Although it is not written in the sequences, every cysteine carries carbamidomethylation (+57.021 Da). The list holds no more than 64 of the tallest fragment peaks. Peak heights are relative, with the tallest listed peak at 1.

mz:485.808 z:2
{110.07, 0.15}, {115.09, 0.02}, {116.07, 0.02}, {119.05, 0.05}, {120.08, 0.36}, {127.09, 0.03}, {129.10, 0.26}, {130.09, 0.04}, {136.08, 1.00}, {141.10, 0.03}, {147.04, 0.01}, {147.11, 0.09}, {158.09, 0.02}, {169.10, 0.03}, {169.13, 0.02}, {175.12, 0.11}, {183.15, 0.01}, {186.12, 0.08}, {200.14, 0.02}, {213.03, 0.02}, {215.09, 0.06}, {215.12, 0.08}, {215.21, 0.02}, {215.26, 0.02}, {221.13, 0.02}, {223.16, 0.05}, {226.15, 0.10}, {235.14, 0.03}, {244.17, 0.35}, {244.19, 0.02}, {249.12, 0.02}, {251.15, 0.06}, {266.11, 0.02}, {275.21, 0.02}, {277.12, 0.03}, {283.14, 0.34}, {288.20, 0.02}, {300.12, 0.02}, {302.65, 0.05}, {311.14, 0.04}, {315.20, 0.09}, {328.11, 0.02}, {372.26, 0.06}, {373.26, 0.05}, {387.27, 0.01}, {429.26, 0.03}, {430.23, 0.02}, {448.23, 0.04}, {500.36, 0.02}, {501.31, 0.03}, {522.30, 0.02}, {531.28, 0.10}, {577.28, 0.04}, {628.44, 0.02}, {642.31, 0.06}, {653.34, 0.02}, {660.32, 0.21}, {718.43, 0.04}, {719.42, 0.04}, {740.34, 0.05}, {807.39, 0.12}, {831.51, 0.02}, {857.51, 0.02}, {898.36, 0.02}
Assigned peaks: 175.12 (y1), 288.20 (y2), 387.27 (y3), 500.36 (y4), 628.44 (y5), 857.51 (y8), 429.26 (y8++), 158.09 (y1-NH3), 200.14 (a3)
Suggested sequence: LGGDKLVLR [90%]
Mods: none; Intensity explained: 6%; Protein match: 7,8-dihydroneopterin aldolase (LOC100821030, A0A2K2D2R2); Location: 60-68; Organism: Brachypodium distachyon; Measured neutral mass: 969.601 Da; Residues whose order the peaks leave open: G2-D4
Further peaks fit a co-eluting peptide: YFETDAPK, charge 2, m/z 485.73; its peaks: 147.11 (y1), 244.17 (y2), 311.14 (b2), 315.20 (y3), 430.23 (y4), 531.28 (y5), 660.32 (y6), 807.39 (y7)

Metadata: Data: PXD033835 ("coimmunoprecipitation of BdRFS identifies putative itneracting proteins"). Sampled organism(s): Brachypodium distachyon. Recorded for this sample: material: leaf; health: healthy; extract: co-immunoprecipitation eluate, in-gel trypsin digest. Protease for the digest: trypsin. Spectra were recorded on Q Exactive HF using HCD fragmentation.